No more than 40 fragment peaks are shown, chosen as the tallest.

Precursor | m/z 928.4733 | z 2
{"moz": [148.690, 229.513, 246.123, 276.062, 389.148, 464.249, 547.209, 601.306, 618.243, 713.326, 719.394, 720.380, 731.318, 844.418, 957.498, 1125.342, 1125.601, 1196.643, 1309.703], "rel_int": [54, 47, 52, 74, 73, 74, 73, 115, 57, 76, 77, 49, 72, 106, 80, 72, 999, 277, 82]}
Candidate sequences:
#1 TGIDC(+57.02)LAPALGSVHGPYK - 0.90
Mods: carbamidomethylation on C5; Bonds covered: 7 of 17; Protein: Fructose-bisphosphate aldolase (BATR1942_16520, A0ABN3ZGP5); Protein positions: 168-185; Residues the ladder does not order: T1-C5, P8-A9, G11-V13, G15-K18
Peak annotations: 276.062 [int. DC(+57.02)], 464.249 [y4], 547.209 [b5], 601.306 [y5], 713.326 [b7-H2O], 731.318 [b7], 844.418 [y8], 957.498 [y9], 1125.601 [y11], 1196.643 [y12], 1309.703 [y13]

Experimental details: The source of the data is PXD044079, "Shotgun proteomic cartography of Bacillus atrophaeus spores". Source species: Bacillus atrophaeus ATCC 9372. The sample: strain: ATCC 9372; material: spores; extract: SDS-PAGE single band, trypsin digest. The enzyme used for digestion was trypsin. The peptides were measured on Q Exactive HF.